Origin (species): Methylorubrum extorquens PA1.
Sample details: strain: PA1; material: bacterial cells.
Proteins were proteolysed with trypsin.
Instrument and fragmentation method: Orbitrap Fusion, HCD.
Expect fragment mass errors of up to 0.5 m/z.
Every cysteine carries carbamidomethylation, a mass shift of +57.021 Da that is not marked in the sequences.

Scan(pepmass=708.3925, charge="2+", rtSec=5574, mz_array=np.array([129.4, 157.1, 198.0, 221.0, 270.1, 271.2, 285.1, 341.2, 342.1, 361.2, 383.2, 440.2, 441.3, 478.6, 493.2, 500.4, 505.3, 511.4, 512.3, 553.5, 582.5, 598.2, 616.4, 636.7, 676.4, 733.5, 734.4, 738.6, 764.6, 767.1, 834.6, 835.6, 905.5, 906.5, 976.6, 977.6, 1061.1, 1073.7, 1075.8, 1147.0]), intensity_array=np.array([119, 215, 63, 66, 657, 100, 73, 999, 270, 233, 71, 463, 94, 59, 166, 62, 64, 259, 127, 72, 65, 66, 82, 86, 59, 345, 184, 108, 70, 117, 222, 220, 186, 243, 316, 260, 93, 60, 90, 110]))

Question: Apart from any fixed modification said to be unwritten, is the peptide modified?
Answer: Yes, the following: carbamylation on the N-terminus.

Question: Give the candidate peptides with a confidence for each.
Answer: [Carbamyl]-LIAVAATGTDVVDK [fairly confident, 90%]

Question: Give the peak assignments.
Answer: a1 or y1-H2O 129.4; b1 157.1; b2 270.1; b3 341.2; y3 361.2; b4 440.2; b4 M+1 441.3; b5-H2O 493.2; b5 511.4; b6 582.5; y6 676.4; y7 733.5; y7 M+1 734.4; y8 834.6; y9 905.5; y10 976.6; y11 1075.8